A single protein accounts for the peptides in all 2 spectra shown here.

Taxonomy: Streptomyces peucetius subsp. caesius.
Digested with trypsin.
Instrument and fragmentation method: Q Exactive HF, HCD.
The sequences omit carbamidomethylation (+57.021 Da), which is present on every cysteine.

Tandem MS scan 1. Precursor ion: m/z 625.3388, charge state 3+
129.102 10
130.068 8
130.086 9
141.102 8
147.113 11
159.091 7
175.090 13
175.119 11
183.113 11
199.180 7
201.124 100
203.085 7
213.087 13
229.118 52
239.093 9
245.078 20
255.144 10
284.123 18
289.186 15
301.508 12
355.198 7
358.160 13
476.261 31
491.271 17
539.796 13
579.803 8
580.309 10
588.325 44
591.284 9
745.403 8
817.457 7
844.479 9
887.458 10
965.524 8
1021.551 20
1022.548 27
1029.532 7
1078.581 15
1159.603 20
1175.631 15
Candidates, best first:
- DLLDELPPHVEVIDAAK, 99%
Identified fragments: y1-H2O 129.102 | y1-NH3 130.086 | y1 147.113 | a2 201.124 | b2 229.118 | int. DE 245.078 | y3 289.186 | int. LDE 358.160 | y9++ 491.271 | y10++ 539.796 | y11-NH3++ 579.803 | y11-NH3++ M+1 580.309 | y11++ 588.325 | y7 745.403 | y8 844.479 | y10 1078.581 | y11 1175.631

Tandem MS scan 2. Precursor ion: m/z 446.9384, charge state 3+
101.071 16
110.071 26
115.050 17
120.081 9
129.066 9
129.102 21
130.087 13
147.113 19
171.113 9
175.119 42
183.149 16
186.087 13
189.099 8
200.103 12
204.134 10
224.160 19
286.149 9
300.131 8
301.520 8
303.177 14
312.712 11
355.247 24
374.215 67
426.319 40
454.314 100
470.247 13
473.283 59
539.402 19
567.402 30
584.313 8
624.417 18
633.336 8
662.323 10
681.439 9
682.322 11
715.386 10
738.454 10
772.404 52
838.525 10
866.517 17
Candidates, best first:
- RVVVIGGGQVAQR, 85%
- RVVVLGGGQVAQR, 15%
Identified fragments under the best match: immonium Q 101.071 | int. GG 115.050 | b2-NH3++ 120.081 | int. IG 171.113 | y1 175.119 | int. GQ 186.087 | int. AQ 200.103 | y2-NH3 286.149 | int. GGGQ 300.131 | y2 303.177 | b6++ 312.712 | b3 355.247 | y3 374.215 | a4 426.319 | b4 454.314 | y4 473.283 | a5 539.402 | b5 567.402 | y5-NH3 584.313 | b6 624.417 | b7 681.439 | y7 715.386 | b8 738.454 | y8 772.404 | a9 838.525 | b9 866.517

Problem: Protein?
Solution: Uroporphyrinogen-III C-methyltransferase (cobA, A0ABY6I2D4).

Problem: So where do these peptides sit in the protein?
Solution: RVVVIGGGQVAQR (23-35), DLLDELPPHVEVIDAAK (208-224).

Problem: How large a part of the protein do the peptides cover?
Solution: 30 of 410 residues; coverage 7%.